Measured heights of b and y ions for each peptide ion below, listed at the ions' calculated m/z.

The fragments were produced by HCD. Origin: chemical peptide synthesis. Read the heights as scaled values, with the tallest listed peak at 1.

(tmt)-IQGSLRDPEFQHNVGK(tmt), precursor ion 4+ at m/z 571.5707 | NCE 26
- MZ: 584.639; RelativeIntensity: 1.00; id: b13^3
- MZ: 433.297; RelativeIntensity: 0.60; id: y2
- MZ: 617.662; RelativeIntensity: 0.50; id: b14^3
- MZ: 750.904; RelativeIntensity: 0.50; id: b11^2
- MZ: 532.366; RelativeIntensity: 0.40; id: y3
- MZ: 546.625; RelativeIntensity: 0.40; id: b12^3
- MZ: 500.293; RelativeIntensity: 0.30; id: b7^2
- MZ: 646.409; RelativeIntensity: 0.30; id: y4
- MZ: 392.237; RelativeIntensity: 0.20; id: y5^2
- MZ: 613.341; RelativeIntensity: 0.20; id: b9^2
- MZ: 642.849; RelativeIntensity: 0.20; id: y9^2
- MZ: 686.875; RelativeIntensity: 0.10; id: b10^2
- MZ: 819.433; RelativeIntensity: 0.10; id: b12^2

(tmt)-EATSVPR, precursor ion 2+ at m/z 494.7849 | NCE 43
- MZ: 175.119; RelativeIntensity: 1.00; id: y1
- MZ: 618.330; RelativeIntensity: 0.70; id: b4
- MZ: 272.172; RelativeIntensity: 0.25; id: y2
- MZ: 531.298; RelativeIntensity: 0.25; id: b3
- MZ: 630.357; RelativeIntensity: 0.24; id: y6
- MZ: 359.213; RelativeIntensity: 0.17; id: b1
- MZ: 717.398; RelativeIntensity: 0.14; id: b5
- MZ: 430.250; RelativeIntensity: 0.10; id: b2
- MZ: 458.272; RelativeIntensity: 0.06; id: y4

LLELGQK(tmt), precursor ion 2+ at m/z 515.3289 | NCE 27
- MZ: 561.356; RelativeIntensity: 1.00; id: y3
- MZ: 376.276; RelativeIntensity: 0.57; id: y1
- MZ: 227.175; RelativeIntensity: 0.54; id: b2
- MZ: 356.218; RelativeIntensity: 0.54; id: b3
- MZ: 674.440; RelativeIntensity: 0.46; id: y4
- MZ: 803.482; RelativeIntensity: 0.31; id: y5
- MZ: 504.334; RelativeIntensity: 0.23; id: y2
- MZ: 402.245; RelativeIntensity: 0.16; id: y5^2
- MZ: 337.724; RelativeIntensity: 0.09; id: y4^2
- MZ: 458.787; RelativeIntensity: 0.08; id: y6^2
- MZ: 469.302; RelativeIntensity: 0.08; id: b4
- MZ: 526.324; RelativeIntensity: 0.03; id: b5

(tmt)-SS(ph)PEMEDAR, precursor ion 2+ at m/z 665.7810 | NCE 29
- MZ: 246.156; RelativeIntensity: 1.00; id: y2
- MZ: 847.361; RelativeIntensity: 0.56; id: y7
- MZ: 1085.406; RelativeIntensity: 0.34; id: b7
- MZ: 484.201; RelativeIntensity: 0.27; id: b2
- MZ: 175.119; RelativeIntensity: 0.14; id: y1
- MZ: 621.266; RelativeIntensity: 0.09; id: y5
- MZ: 361.183; RelativeIntensity: 0.05; id: y3
- MZ: 710.296; RelativeIntensity: 0.05; id: b4
- MZ: 841.336; RelativeIntensity: 0.04; id: b5
- MZ: 317.202; RelativeIntensity: 0.03; id: b1
- MZ: 490.226; RelativeIntensity: 0.03; id: y4
- MZ: 970.379; RelativeIntensity: 0.03; id: b6
- MZ: 1156.443; RelativeIntensity: 0.03; id: b8

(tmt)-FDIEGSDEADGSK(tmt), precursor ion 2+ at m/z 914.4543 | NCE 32
- MZ: 520.329; RelativeIntensity: 1.00; id: y3
- MZ: 492.266; RelativeIntensity: 0.71; id: b2
- MZ: 1308.579; RelativeIntensity: 0.52; id: b10
- MZ: 734.392; RelativeIntensity: 0.34; id: b4
- MZ: 993.473; RelativeIntensity: 0.32; id: b7
- MZ: 1094.516; RelativeIntensity: 0.31; id: y9
- MZ: 835.436; RelativeIntensity: 0.28; id: y6
- MZ: 706.393; RelativeIntensity: 0.20; id: y5
- MZ: 1336.643; RelativeIntensity: 0.20; id: y11
- MZ: 605.350; RelativeIntensity: 0.19; id: b3
- MZ: 376.276; RelativeIntensity: 0.18; id: y1
- MZ: 377.239; RelativeIntensity: 0.16; id: b1
- MZ: 1223.559; RelativeIntensity: 0.16; id: y10
- MZ: 635.356; RelativeIntensity: 0.12; id: y4
- MZ: 1122.515; RelativeIntensity: 0.12; id: b8
- MZ: 1451.670; RelativeIntensity: 0.12; id: y12
- MZ: 1452.633; RelativeIntensity: 0.09; id: b12
- MZ: 791.414; RelativeIntensity: 0.07; id: b5
- MZ: 878.446; RelativeIntensity: 0.07; id: b6
- MZ: 950.463; RelativeIntensity: 0.07; id: y7
- MZ: 1193.552; RelativeIntensity: 0.07; id: b9
- MZ: 463.308; RelativeIntensity: 0.06; id: y2
- MZ: 1037.495; RelativeIntensity: 0.06; id: y8
- MZ: 1365.601; RelativeIntensity: 0.03; id: b11

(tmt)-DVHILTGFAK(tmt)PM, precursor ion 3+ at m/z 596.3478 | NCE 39
- MZ: 581.324; RelativeIntensity: 1.00; id: b3
- MZ: 291.166; RelativeIntensity: 0.90; id: b3^2
- MZ: 444.266; RelativeIntensity: 0.52; id: b2
- MZ: 347.708; RelativeIntensity: 0.23; id: b4^2
- MZ: 247.111; RelativeIntensity: 0.18; id: y2
- MZ: 345.197; RelativeIntensity: 0.18; id: b1
- MZ: 694.409; RelativeIntensity: 0.12; id: b4
- MZ: 604.369; RelativeIntensity: 0.09; id: y3
- MZ: 980.544; RelativeIntensity: 0.09; id: y7
- MZ: 675.406; RelativeIntensity: 0.08; id: y4
- MZ: 879.496; RelativeIntensity: 0.08; id: y6
- MZ: 483.285; RelativeIntensity: 0.06; id: b7^2
- MZ: 404.250; RelativeIntensity: 0.04; id: b5^2
- MZ: 822.474; RelativeIntensity: 0.04; id: y5
- MZ: 1093.628; RelativeIntensity: 0.03; id: y8
- MZ: 807.493; RelativeIntensity: 0.02; id: b5
- MZ: 454.774; RelativeIntensity: 0.01; id: b6^2
- MZ: 770.966; RelativeIntensity: 0.01; id: b10^2

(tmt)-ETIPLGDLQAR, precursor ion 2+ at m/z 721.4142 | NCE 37
- MZ: 487.299; RelativeIntensity: 1.00; id: y4
- MZ: 460.260; RelativeIntensity: 0.89; id: b2
- MZ: 573.345; RelativeIntensity: 0.83; id: b3
- MZ: 869.484; RelativeIntensity: 0.83; id: y8
- MZ: 955.530; RelativeIntensity: 0.46; id: b7
- MZ: 359.213; RelativeIntensity: 0.45; id: b1
- MZ: 175.119; RelativeIntensity: 0.32; id: y1
- MZ: 1083.616; RelativeIntensity: 0.23; id: y10
- MZ: 982.568; RelativeIntensity: 0.13; id: y9
- MZ: 783.481; RelativeIntensity: 0.09; id: b5
- MZ: 659.347; RelativeIntensity: 0.08; id: y6
- MZ: 246.156; RelativeIntensity: 0.07; id: y2
- MZ: 1068.614; RelativeIntensity: 0.07; id: b8
- MZ: 1267.710; RelativeIntensity: 0.07; id: b10
- MZ: 772.431; RelativeIntensity: 0.06; id: y7
- MZ: 374.215; RelativeIntensity: 0.05; id: y3
- MZ: 670.397; RelativeIntensity: 0.04; id: b4
- MZ: 840.503; RelativeIntensity: 0.04; id: b6
- MZ: 1196.672; RelativeIntensity: 0.04; id: b9
- MZ: 602.326; RelativeIntensity: 0.03; id: y5
- MZ: 435.246; RelativeIntensity: 0.02; id: y8^2